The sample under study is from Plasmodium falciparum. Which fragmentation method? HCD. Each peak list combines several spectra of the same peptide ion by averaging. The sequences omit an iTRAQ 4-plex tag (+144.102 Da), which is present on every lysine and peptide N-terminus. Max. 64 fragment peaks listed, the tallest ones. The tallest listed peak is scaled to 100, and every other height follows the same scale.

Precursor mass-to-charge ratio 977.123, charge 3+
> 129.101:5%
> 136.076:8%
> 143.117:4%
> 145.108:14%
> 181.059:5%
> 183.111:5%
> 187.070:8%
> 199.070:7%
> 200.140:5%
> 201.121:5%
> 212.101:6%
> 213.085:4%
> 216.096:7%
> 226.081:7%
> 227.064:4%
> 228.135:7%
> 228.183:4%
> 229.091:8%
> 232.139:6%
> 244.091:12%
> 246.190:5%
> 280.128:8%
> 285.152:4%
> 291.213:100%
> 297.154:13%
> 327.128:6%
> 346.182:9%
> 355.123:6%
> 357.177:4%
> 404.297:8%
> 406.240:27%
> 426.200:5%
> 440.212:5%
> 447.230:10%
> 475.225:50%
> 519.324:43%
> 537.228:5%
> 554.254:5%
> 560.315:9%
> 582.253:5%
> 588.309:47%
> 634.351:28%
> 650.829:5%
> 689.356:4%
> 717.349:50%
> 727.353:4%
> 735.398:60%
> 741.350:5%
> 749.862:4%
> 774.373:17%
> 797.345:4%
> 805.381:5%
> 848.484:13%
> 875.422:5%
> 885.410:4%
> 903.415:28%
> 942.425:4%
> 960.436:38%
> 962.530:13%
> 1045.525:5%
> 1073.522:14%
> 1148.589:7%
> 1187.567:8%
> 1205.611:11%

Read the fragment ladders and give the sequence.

The neutral mass calculated from the precursor m/z 977.123 and charge 3+ is 2928.347 Da.

y ions read from the C-terminal end; the starting point is water plus a proton (19.018):
y1 291.213: +272.195 = K(+144.10)
y2 406.240: +115.027 = D
y3 519.324: +113.084 = L/I
y4 634.351: +115.027 = D
y5 735.398: +101.047 = T
y6 848.484: +113.086 = L/I
y7 962.530: +114.046 = N
y9 1148.589: +186.059 = a gap, perhaps A + D, or E + G
y10 1205.611: +57.022 = G
Last y ion to MH+: 1723.74 = a gap (residues unknown)

The b ladder begins at 1.007 (a proton) and is read from the N-terminus:
b1 232.139: +231.132 = S with the terminal +144.10
b2 346.182: +114.043 = N
b3 475.225: +129.043 = E
b4 588.309: +113.084 = L/I
b5 717.349: +129.040 = E
b6 774.373: +57.024 = G
b7 903.415: +129.042 = E
b8 960.436: +57.021 = G
b9 1073.522: +113.086 = L/I
b10 1187.567: +114.045 = N

From b 1187.567, y 1205.611 and the neutral mass: 537.18 = a gap (residues unknown)

Together the steps give SNELEGEGLN[537.18]G[186.059]NLTDLDK, with each open stretch written as its mass. Any L could be I.

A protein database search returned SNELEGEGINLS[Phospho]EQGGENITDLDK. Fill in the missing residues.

The gap of 537.18 is LS[Phospho]EQ, calculated 537.184.
The gap of 186.059 is GE, calculated 186.064.
Its calculated mass is 2928.348 Da, and the precursor gives 2928.347.

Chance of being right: 99%
Fragment annotation: cleaved tag 145.108, int(EG) 187.070, int(IN-CO) 200.140, int(NE-CO) 216.096, int(NE-H2O) 226.081, int(IN) 228.135, b1 232.139, int(NE) 244.091, int(GIN) 285.152, y1 291.213, b2 346.182, int(NEL) 357.177, y2 406.240, a3 447.230, b3 475.225, y3 519.324, a4 560.315, b4 588.309, y4 634.351, a5 689.356, b5 717.349, y5 735.398, b6 774.373, y6 848.484, a7 875.422, b7-H2O 885.410, b7 903.415, b8-H2O 942.425, b8 960.436, y7 962.530, a9 1045.525, b9 1073.522, y9 1148.589, b10 1187.567, y10 1205.611